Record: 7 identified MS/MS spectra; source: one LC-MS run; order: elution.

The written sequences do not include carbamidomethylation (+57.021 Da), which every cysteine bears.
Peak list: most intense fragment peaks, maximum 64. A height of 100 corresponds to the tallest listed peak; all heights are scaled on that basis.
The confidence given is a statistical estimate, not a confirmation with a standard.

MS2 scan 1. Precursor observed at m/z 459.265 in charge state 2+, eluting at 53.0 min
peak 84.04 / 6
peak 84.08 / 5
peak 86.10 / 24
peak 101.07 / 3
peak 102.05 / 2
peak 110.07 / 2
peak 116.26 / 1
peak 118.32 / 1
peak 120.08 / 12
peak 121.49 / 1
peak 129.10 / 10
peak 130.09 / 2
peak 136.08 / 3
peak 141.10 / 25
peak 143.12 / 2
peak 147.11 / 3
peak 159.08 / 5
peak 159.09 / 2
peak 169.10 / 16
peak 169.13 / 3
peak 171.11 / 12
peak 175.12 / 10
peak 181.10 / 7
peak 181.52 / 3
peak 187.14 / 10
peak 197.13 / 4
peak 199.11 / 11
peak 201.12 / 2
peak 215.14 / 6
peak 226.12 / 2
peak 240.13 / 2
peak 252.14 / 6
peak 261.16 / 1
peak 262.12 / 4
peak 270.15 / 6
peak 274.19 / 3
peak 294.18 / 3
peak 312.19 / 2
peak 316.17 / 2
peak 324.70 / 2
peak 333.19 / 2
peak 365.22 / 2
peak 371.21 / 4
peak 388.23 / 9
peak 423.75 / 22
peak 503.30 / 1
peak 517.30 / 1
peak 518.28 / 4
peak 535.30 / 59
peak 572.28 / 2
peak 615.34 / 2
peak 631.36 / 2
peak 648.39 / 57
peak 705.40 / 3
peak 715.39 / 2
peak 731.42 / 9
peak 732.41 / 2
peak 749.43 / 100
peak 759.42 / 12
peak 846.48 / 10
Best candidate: APTLFNVR (0.99)
Interpreted peaks: 86.10 = Imm-L/I | 120.08 = Imm-F | 141.10 = a2 | 169.10 = b2 | 171.11 = internal-PT-CO | 175.12 = y1 | 181.10 = internal-PT-H2O | 187.14 = internal-TL-CO | 197.13 = internal-TL-H2O | 199.11 = internal-PT | 215.14 = internal-TL | 252.14 = b3-H2O | 261.16 = internal-LF | 262.12 = internal-FN | 270.15 = b3 | 274.19 = y2 | 294.18 = internal-PTL-H2O | 312.19 = internal-PTL | 324.70 = y5 2+ | 365.22 = b4-H2O | 371.21 = y3-NH3 | 388.23 = y3 | 423.75 = y7 2+ | 518.28 = y4-NH3 | 535.30 = y4 | 631.36 = y5-NH3 | 648.39 = y5 | 731.42 = y6-H2O | 732.41 = y6-NH3 | 749.43 = y6 | 846.48 = y7

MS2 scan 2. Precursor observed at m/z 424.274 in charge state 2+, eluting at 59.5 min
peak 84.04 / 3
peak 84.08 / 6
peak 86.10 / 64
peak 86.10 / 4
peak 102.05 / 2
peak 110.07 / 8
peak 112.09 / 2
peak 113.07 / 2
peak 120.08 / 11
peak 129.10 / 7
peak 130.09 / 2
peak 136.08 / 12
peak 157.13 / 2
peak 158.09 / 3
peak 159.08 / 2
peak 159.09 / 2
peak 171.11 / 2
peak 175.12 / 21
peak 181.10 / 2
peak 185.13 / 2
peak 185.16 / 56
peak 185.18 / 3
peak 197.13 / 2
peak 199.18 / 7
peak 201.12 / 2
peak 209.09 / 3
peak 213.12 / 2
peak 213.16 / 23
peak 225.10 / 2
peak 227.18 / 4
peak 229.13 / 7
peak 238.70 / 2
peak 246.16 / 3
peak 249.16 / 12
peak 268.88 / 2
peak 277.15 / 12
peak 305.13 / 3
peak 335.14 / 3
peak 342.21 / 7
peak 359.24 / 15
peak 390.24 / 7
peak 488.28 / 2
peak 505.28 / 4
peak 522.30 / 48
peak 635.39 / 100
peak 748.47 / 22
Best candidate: VLLYLAR (0.99)
Interpreted peaks: 86.10 = Imm-L/I | 112.09 = Imm-R-NH3 | 136.08 = Imm-Y | 157.13 = internal-LA-CO | 158.09 = y1-NH3 | 175.12 = y1 | 185.13 = internal-LA | 185.16 = a2 | 199.18 = internal-LL-CO | 213.16 = b2 | 227.18 = internal-LL | 229.13 = y2-NH3 | 246.16 = y2 | 249.16 = internal-LY-CO | 277.15 = internal-LY | 342.21 = y3-NH3 | 359.24 = y3 | 390.24 = internal-LLY | 505.28 = y4-NH3 | 522.30 = y4 | 635.39 = y5 | 748.47 = y6

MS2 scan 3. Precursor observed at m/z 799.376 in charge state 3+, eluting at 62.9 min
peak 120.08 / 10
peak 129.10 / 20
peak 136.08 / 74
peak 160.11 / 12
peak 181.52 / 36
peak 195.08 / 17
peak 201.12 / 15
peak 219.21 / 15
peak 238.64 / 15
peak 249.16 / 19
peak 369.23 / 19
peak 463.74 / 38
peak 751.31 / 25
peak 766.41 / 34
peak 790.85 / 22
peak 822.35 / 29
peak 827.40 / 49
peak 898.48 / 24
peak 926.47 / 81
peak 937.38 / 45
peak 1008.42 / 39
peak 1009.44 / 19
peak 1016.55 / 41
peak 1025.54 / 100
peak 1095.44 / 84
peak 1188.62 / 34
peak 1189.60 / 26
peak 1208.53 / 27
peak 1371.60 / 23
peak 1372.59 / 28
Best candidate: ERGQELNVVYLSADADSSDAEK (0.90)
Interpreted peaks: 129.10 = y1-H2O | 136.08 = Imm-Y | 201.12 = internal-LS | 463.74 = b8 2+ | 751.31 = y7 | 822.35 = y8 | 827.40 = b7 | 898.48 = a8 | 926.47 = b8 | 937.38 = y9 | 1008.42 = y10 | 1025.54 = b9 | 1095.44 = y11 | 1208.53 = y12 | 1371.60 = y13

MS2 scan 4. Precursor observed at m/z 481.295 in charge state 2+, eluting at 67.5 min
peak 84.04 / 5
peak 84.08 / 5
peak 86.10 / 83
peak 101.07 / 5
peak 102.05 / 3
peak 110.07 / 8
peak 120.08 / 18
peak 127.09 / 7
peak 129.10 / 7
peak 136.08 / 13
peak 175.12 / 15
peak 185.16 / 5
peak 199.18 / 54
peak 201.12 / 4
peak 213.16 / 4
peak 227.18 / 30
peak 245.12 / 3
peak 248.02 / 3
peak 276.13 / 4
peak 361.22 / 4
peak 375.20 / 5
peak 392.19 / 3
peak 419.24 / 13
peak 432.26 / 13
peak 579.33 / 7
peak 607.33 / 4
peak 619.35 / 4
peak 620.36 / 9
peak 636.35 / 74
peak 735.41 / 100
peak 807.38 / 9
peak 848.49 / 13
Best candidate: LLVGFAVSR (0.99)
Interpreted peaks: 86.10 = Imm-L/I | 120.08 = Imm-F | 175.12 = y1 | 185.16 = internal-LV-CO | 199.18 = a2 | 213.16 = internal-LV | 227.18 = b2 | 245.12 = y2-NH3 | 276.13 = internal-GFA | 361.22 = y3 | 375.20 = internal-VGFA | 432.26 = y4 | 579.33 = y5 | 636.35 = y6 | 735.41 = y7 | 848.49 = y8

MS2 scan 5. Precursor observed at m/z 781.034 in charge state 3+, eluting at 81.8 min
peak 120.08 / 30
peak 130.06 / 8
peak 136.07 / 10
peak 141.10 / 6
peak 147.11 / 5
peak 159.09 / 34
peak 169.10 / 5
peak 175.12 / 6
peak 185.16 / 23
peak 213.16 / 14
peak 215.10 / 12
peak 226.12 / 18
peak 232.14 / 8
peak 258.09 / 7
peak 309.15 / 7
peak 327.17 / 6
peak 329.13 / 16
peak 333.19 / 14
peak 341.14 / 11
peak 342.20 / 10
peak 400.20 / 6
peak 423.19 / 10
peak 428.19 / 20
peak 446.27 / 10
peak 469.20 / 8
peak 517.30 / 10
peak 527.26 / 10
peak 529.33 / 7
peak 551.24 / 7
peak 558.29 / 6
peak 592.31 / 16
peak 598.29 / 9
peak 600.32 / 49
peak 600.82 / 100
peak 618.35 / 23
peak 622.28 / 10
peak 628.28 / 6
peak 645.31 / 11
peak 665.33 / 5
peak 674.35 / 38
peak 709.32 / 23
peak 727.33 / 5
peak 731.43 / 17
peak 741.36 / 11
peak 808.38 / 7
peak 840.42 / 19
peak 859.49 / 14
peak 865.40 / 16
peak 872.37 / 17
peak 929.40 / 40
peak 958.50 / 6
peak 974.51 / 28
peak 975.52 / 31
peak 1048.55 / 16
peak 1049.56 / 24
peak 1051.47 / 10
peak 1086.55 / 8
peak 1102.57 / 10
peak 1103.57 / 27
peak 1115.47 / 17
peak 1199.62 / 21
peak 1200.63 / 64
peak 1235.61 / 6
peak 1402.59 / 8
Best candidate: LVEAPCAVVASEWGYSAQM[+15.9949]EK (0.99)
Interpreted peaks: 136.07 = Imm-Y | 147.11 = y1 | 159.09 = Imm-W | 185.16 = a2 | 213.16 = b2 | 329.13 = internal-APC | 342.20 = b3 | 423.19 = y3 | 428.19 = internal-PCAV | 527.26 = internal-PCAVV | 551.24 = y4 | 622.28 = y5 | 709.32 = y6 | 741.36 = b7 | 808.38 = y7-CH4SO | 840.42 = b8 | 865.40 = y8-CH4SO | 872.37 = y7 | 929.40 = y8 | 1115.47 = y9 | 1402.59 = y12

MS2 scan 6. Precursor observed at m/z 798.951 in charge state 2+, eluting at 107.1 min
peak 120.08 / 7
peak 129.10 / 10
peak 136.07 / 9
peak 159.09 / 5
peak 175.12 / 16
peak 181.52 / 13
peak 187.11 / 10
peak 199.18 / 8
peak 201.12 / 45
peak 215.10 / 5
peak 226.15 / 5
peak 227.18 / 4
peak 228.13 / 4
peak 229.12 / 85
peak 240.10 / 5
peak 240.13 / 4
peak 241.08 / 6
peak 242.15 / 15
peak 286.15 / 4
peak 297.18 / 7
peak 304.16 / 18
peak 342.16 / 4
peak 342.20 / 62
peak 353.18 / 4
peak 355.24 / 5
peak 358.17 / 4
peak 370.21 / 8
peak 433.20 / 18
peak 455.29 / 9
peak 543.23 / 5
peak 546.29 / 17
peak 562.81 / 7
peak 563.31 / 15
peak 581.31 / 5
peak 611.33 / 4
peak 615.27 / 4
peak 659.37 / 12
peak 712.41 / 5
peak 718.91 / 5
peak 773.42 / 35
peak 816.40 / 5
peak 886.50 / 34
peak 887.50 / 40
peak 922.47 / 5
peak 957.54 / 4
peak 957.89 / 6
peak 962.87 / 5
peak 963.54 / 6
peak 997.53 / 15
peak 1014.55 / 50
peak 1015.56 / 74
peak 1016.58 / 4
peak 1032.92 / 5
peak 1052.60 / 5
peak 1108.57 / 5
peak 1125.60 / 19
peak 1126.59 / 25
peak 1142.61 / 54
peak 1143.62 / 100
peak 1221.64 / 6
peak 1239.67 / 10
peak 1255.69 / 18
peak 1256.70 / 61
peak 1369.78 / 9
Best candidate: DLLLQQLNLLEER (0.99)
Interpreted peaks: 175.12 = y1 | 199.18 = internal-LL-CO | 201.12 = a2 | 227.18 = internal-LL | 228.13 = internal-LN | 229.12 = b2 | 242.15 = internal-LQ | 304.16 = y2 | 342.20 = b3 | 355.24 = internal-LLQ | 370.21 = internal-LQQ | 433.20 = y3 | 455.29 = b4 | 546.29 = y4 | 562.81 = y9-H2O 2+ | 659.37 = y5 | 773.42 = y6 | 886.50 = y7 | 997.53 = y8-NH3 | 1014.55 = y8 | 1125.60 = y9-NH3 | 1126.59 = y9-NH3 isotope | 1142.61 = y9 | 1255.69 = y10

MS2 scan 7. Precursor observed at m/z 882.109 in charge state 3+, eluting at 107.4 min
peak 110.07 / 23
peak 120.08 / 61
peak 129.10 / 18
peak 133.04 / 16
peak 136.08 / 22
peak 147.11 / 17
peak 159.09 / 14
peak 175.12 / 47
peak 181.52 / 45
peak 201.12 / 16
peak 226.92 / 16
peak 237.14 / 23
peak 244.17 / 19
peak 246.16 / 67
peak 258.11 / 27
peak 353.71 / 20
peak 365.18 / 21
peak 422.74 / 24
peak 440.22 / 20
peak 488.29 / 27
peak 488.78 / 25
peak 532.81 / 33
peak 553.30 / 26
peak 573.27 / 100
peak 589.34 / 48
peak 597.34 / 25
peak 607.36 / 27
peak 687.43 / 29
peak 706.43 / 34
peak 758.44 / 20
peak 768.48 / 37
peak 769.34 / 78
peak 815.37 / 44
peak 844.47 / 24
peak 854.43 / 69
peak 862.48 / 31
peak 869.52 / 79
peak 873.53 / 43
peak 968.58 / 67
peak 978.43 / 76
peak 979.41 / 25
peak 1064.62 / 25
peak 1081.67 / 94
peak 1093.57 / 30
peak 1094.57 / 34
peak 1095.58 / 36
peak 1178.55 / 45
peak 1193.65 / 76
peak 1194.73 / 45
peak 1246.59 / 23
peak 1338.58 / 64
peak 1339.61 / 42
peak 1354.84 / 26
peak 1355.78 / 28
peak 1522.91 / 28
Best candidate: HVLASVVSSLAELCSLYNQPDDAR (0.99)
Interpreted peaks: 110.07 = Imm-H | 133.04 = Imm-C(cam) | 136.08 = Imm-Y | 175.12 = y1 | 201.12 = internal-SL | 237.14 = b2 | 246.16 = y2 | 353.71 = b7 2+ | 488.29 = b10-H2O 2+ | 532.81 = b11 2+ | 573.27 = y5 | 589.34 = b6-H2O | 597.34 = b12 2+ | 607.36 = b6 | 706.43 = b7 | 815.37 = y7 | 862.48 = b9-H2O | 978.43 = y8 | 1064.62 = b11 | 1178.55 = y10 | 1193.65 = b12 | 1338.58 = y11

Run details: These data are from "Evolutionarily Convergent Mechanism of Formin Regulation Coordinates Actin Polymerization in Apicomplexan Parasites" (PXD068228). The specimen is from Toxoplasma gondii ME49. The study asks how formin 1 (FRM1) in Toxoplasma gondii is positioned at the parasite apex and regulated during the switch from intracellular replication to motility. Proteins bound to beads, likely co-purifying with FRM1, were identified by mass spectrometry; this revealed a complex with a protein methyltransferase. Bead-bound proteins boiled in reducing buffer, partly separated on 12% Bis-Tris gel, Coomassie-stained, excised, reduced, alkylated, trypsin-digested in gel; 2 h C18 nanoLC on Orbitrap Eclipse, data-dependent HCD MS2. Recorded for this sample: strain: ME49; extract: in-gel tryptic digest. Digestion of the proteins employed trypsin. Note that the instrument was Orbitrap Eclipse.